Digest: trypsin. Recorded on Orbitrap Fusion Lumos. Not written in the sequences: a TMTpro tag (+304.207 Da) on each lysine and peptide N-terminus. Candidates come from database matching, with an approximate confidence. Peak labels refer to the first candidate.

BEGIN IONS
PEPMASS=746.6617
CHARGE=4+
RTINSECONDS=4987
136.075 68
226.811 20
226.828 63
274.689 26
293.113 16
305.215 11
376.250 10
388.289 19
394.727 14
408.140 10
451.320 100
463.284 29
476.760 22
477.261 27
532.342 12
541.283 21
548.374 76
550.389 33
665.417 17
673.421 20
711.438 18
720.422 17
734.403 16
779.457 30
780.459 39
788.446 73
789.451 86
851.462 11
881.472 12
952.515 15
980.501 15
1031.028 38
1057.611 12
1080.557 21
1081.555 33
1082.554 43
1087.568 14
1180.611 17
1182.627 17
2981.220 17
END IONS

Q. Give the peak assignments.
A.
- 136.075: immonium Y
- 274.689: y2++
- 305.215: cleaved tag
- 451.320: y1
- 532.342: b2
- 548.374: y2
- 711.438: y3
- 720.422: b4
- 734.403: int KDAD
- 780.459: int EAFK
- 851.462: b5
- 952.515: a6
- 980.501: b6
- 1031.028: b13++
- 1087.568: b14++

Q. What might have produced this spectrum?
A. {"QVTSMEEAFKDADIVYPK": "very high"}
Likely interfering peptide: ASPIDYEVYLNDVK, charge 3, m/z 745.41; its peaks: b2 463.284, y2 550.389, y3 665.417, b4 673.421, y4 779.457, b5 788.446, b7 1080.557